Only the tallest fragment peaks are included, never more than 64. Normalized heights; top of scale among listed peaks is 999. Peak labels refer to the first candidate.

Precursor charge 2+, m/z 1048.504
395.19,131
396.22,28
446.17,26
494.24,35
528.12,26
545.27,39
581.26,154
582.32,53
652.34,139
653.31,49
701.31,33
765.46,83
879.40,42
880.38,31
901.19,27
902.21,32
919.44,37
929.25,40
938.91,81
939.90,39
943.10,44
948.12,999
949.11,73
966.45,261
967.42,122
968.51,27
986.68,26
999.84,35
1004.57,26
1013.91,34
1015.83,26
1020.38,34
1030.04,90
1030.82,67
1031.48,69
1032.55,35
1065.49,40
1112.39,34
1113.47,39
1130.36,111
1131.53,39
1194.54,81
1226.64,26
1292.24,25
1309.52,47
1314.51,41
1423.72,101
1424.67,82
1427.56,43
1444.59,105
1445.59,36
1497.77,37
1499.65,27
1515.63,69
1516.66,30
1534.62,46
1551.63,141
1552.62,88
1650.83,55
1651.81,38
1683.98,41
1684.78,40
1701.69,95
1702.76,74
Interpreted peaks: {"y3": 395.19, "y3 M+1": 396.22, "b4": 446.17, "y4": 494.24, "b5-NH3": 528.12, "b5": 545.27, "y5": 581.26, "y5 M+1": 582.32, "y6": 652.34, "y6 M+1": 653.31, "y7": 765.46, "y8": 879.40, "b8": 902.21, "y17-H2O^2+": 938.91, "y17^2+": 948.12, "y9": 966.45, "y9 M+1": 967.42, "b9": 1031.48, "b9 M+1": 1032.55, "y10": 1065.49, "b10-H2O": 1112.39, "b10-NH3": 1113.47, "b10": 1130.36, "b10 M+1": 1131.53, "y11": 1194.54, "y12": 1309.52, "b12-NH3": 1314.51, "y13": 1423.72, "y13 M+1": 1424.67, "b13-NH3": 1427.56, "b13": 1444.59, "b13 M+1": 1445.59, "b14-H2O": 1497.77, "b14": 1515.63, "b14 M+1": 1516.66, "y14-NH3": 1534.62, "y14": 1551.63, "y14 M+1": 1552.62, "y15": 1650.83, "y15 M+1": 1651.81, "b16": 1701.69, "b16 M+1": 1702.76}
Possible peptides:
1) SNPFVQNDEVSNIASVGYR - 99%
Formula: C90H138N26O32; Monoisotopic mass: 2094.9970 Da; Share of listed intensity explained: 82%; Bonds covered: 14 of 18; Order taken from the database: S1-N2, P3-F4, G17-R19

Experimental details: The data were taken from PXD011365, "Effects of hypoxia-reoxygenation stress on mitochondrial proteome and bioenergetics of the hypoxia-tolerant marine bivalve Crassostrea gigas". Origin (species): Magallana gigas. Sample conditions: material: gill mitochondria; extract: phosphoprotein-enriched mitochondrial proteins. For digestion, trypsin was used. The fragment scans are low resolution (about ±0.5 m/z).